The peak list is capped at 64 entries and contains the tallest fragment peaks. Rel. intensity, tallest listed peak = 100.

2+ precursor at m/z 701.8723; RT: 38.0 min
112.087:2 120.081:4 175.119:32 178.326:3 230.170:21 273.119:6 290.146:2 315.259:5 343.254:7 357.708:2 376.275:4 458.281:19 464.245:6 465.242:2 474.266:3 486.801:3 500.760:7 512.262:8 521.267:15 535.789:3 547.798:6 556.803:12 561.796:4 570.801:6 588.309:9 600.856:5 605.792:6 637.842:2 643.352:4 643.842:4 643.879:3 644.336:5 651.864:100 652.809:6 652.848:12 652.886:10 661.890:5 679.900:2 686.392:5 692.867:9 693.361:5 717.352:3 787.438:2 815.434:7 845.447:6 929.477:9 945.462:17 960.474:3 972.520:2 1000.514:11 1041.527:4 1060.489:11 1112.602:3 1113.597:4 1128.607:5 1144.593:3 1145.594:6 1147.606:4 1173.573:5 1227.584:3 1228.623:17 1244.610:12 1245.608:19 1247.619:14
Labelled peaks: 175.119: y1 +R | 290.146: y2 +D | 474.266: y4 +AI | 588.309: y5 +N | 717.352: y6 +E | 945.462: y7 +K(succ) | 1060.489: y8 +D | 343.254: b1 +(tmt)-L | 458.281: b2 +D | 686.392: b3 +K(succ) | 815.434: b4 +E | 929.477: b5 +N | 465.242: b5++ | 1000.514: b6 +A | 500.760: b6++ | 1113.597: b7 +I | 1228.623: b8 +D | 273.119: y2-NH3 | 315.259: a1 | 787.438: a4 | 972.520: a6 | 692.867: precursor-H2O++ | 693.361: precursor-NH3++ | 112.087: imm. R-NH3 | 230.170: tag ion
Best match: (tmt)-LDK(succ)ENAIDR, probability 45%; (tmt)-LDK(succ)ENALDR, probability 45%
The sequence fits with Ile and with Leu.

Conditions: Source organism: Mus musculus. Sample details: strain: C57BL/6J; material: quadriceps muscle; extract: TiO2 phosphopeptide enrichment (acetyl-lysine flow-through); sex: female; mixed groups: young, aged, aged + Corylin, pooled reference. Digestion of the proteins employed trypsin. The spectra were recorded on Orbitrap Fusion Lumos.